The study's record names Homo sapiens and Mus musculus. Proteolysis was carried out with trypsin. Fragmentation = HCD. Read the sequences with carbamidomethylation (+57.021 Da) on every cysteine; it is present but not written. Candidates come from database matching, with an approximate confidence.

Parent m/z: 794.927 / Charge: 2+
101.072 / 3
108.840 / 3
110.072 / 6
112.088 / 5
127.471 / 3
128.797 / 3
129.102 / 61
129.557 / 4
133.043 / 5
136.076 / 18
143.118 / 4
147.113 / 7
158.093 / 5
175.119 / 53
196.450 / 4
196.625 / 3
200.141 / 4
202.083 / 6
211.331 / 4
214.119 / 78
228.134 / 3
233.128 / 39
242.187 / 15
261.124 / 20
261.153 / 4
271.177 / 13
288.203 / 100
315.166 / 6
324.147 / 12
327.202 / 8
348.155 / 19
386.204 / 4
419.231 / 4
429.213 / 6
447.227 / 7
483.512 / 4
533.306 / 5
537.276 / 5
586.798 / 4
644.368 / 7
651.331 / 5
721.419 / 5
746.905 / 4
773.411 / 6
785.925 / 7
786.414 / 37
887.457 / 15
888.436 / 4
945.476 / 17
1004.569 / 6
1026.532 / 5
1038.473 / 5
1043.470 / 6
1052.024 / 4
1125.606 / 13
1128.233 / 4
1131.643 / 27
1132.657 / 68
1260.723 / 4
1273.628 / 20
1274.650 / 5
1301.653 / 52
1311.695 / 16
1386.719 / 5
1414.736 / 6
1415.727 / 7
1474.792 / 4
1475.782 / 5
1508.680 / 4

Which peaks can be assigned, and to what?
[(101.07, "immonium Q"), (112.09, "immonium R-NH3"), (136.08, "immonium Y"), (158.09, "y1-NH3"), (175.12, "y1"), (200.14, "QV-CO internal"), (228.13, "QV internal"), (233.13, "a2"), (261.12, "b2"), (271.18, "y2-NH3"), (288.20, "y2"), (348.16, "b3"), (419.23, "a4"), (429.21, "b4-H2O"), (447.23, "b4"), (537.28, "b9++"), (586.80, "b10++"), (644.37, "y5"), (651.33, "b11++"), (773.41, "y6"), (785.93, "precursor-H2O++"), (786.41, "precursor-NH3++"), (887.46, "y7"), (945.48, "b8"), (1026.53, "y8-NH3"), (1125.61, "y9-NH3"), (1301.65, "b11"), (1311.70, "y11-NH3"), (1414.74, "b12"), (1474.79, "y12-NH3")]

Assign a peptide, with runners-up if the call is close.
{"PYSVVRNEQVEIR": "99%"}

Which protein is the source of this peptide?
Complement C3 (C3, P01024, Homo sapiens), residues 836 to 848 (not unique: other genes encoding it, 2).